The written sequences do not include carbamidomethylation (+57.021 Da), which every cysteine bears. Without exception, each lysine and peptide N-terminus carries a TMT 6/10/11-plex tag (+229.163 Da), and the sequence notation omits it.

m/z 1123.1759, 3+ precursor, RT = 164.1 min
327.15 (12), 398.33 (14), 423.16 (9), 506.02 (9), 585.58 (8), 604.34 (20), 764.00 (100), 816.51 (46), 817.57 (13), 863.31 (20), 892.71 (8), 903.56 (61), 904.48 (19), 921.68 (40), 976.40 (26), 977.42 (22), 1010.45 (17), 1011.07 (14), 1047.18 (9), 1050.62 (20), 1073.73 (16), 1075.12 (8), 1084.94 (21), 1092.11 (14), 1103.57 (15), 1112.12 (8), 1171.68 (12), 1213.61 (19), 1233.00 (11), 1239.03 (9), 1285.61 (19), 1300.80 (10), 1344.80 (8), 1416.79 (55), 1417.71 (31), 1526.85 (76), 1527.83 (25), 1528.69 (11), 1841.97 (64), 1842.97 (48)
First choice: QFVCVFCDMPNDVPESYFSPLDAGGMR (90%)
PTMs: only the fixed ones
Molecular formula: C145[13C]4H220N35[15N]O45S4
Monoisotopic mass: 3366.5021 Da
Precursor mass error: +1.1 ppm
Intensity explained: 75%
Cleavages seen: 10 of 26
Protein: Uncharacterized protein (PAPYR_5637, A0ABQ8UMV8)
Location: 591-617
Species: Paratrimastix pyriformis
Measured neutral mass: 3366.506 Da
Interpreted peaks: 506.02 -> b6²⁺, 604.34 -> b3, 764.00 -> y14²⁺, 816.51 -> y8, 817.57 -> y8 M+1, 903.56 -> y9, 904.48 -> y9 M+1, 921.68 -> b13²⁺, 976.40 -> y18²⁺, 1010.45 -> b6, 1050.62 -> y10, 1213.61 -> y11, 1233.00 -> b18²⁺, 1285.61 -> b8, 1300.80 -> y12, 1416.79 -> b9, 1417.71 -> b9 M+1, 1526.85 -> y14, 1527.83 -> y14 M+1, 1841.97 -> b13, 1842.97 -> b13 M+1

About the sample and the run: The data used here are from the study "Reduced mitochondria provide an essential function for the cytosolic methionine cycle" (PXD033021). Sample origin: Paratrimastix pyriformis. Digestion: trypsin. Acquisition details: instrument Orbitrap Fusion, fragmentation CID. Fragments were measured at unit resolution, so match them within 0.5 m/z.